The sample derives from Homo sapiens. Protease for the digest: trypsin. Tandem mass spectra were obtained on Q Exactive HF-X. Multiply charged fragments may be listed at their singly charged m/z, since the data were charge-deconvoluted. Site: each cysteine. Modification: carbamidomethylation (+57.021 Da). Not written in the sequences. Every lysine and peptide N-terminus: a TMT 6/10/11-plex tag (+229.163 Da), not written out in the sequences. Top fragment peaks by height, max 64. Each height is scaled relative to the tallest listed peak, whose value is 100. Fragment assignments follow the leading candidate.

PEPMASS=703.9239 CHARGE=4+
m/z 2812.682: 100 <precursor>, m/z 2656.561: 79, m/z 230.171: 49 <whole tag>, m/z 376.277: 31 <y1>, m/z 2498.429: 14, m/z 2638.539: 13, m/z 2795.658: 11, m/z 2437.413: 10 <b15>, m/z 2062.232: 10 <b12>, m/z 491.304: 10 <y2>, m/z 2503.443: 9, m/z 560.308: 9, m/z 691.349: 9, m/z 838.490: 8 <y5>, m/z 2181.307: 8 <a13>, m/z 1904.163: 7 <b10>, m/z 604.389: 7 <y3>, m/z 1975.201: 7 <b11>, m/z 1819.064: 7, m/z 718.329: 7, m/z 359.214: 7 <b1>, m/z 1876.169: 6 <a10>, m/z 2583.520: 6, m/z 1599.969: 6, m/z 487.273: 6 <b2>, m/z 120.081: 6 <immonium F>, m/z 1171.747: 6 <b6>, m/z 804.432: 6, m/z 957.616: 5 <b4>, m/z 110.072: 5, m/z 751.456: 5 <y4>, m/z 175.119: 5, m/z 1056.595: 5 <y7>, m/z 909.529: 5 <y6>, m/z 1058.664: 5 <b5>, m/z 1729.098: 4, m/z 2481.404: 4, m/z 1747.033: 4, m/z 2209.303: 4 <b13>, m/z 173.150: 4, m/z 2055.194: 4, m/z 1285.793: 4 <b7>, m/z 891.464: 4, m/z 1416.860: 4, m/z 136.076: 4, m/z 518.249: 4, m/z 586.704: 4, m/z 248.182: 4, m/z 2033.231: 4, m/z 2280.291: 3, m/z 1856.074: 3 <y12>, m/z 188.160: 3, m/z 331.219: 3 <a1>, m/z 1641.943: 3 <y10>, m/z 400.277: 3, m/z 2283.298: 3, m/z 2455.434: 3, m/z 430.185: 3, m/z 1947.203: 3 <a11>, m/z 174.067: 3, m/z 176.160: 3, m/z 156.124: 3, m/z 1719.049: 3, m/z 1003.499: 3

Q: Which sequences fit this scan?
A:
* EQIKTLNNKFASFIDK (prob. 99%)